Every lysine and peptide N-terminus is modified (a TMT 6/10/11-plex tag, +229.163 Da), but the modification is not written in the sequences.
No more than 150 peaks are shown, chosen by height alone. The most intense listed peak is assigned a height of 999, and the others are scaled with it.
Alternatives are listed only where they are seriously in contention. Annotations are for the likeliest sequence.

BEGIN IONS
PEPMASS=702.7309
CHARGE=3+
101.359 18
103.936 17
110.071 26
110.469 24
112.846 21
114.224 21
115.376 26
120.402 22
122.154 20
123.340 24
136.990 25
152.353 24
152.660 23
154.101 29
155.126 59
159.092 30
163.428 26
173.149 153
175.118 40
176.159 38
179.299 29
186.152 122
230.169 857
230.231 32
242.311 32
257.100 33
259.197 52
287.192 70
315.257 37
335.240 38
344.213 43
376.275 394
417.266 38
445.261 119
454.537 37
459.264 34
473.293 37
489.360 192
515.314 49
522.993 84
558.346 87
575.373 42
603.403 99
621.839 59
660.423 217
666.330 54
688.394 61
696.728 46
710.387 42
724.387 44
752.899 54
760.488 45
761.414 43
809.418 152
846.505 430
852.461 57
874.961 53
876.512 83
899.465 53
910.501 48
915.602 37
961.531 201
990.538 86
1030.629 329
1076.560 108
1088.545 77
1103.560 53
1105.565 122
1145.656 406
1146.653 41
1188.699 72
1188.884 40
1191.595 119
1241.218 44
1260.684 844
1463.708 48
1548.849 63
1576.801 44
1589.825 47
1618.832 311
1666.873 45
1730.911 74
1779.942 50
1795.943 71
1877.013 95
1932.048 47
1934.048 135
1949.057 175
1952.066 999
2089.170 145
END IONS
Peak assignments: y1 +K 376.28, y2 +L 489.36, y3 +N 603.40, y4 +G 660.42, y5 +W 846.51, y6 +D 961.53, y7 +D 1076.56, y8 +D 1191.60, y9 +K 1548.85, y12^2 +GTL 910.50, b1 +G 287.19, b2 +G 344.21, b3 +T 445.26, b4 +L 558.35, b5 +K 915.60, b6 +D 1030.63, b7 +D 1145.66, b8 +D 1260.68, b11^2 +WGN 809.42, b12 +L 1730.91, b8-H2O^2 621.84, a1 259.20, a3 417.27, p-H2O^3 696.73, internal KD 473.29, imm. W 159.09, tag ion 230.17, b7 M+1 1146.65
Putative peptide: GGTLKDDDWGNLK, 99%
Modifications: only the fixed ones
Monoisotopic mass: 2105.1726 Da
Matched intensity: 54%
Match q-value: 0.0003
Residues the ladder does not order: none

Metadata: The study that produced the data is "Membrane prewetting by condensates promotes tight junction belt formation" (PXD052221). Sample species: Canis lupus familiaris. Sample conditions: strain: MDCK-II. Proteins were subjected to digestion with trypsin. For these measurements the instrument was Orbitrap Fusion Lumos.